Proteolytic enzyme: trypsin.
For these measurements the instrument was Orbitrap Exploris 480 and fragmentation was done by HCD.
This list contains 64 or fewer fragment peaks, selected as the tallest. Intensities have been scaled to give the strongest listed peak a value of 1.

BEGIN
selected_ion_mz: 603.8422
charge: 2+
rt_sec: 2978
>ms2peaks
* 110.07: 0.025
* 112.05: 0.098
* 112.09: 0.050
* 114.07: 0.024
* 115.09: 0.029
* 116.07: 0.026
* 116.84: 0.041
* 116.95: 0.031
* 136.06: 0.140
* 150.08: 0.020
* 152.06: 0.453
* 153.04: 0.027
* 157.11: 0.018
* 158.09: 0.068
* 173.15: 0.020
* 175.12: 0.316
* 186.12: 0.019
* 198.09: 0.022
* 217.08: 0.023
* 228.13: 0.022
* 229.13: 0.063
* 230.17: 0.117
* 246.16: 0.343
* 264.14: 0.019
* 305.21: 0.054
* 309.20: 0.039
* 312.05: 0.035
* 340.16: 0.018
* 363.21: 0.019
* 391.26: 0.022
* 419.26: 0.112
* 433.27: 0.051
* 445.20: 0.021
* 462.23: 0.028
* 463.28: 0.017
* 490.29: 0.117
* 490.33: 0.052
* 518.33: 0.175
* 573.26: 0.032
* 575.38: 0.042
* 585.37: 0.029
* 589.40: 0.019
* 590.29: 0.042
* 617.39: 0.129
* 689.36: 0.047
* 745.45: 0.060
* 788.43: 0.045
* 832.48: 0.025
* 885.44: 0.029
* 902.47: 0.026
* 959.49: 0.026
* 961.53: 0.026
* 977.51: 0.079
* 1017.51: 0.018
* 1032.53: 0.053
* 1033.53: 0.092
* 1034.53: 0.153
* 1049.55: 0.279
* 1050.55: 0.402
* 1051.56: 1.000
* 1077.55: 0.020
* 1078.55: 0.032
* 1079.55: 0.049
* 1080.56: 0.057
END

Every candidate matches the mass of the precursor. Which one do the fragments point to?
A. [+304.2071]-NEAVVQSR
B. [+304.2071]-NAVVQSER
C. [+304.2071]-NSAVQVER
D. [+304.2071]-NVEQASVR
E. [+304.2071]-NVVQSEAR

[+304.2071]-NVVQSEAR, labeled E. b and y ions matched in the spectrum: 3 for A, 4 for B, 3 for C, 5 for D and 12 for E.

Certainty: near certain
Ions assigned: {"112.09": "Imm-R-NH3", "157.11": "y1-H2O", "158.09": "y1-NH3", "175.12": "y1", "229.13": "y2-NH3", "246.16": "y2", "305.21": "intact tag", "391.26": "a1", "419.26": "b1", "445.20": "y4-NH3", "462.23": "y4", "490.33": "a2", "518.33": "b2", "573.26": "y5-NH3", "589.40": "a3", "590.29": "y5", "617.39": "b3", "689.36": "y6", "745.45": "b4", "788.43": "y7", "832.48": "b5", "961.53": "b6"}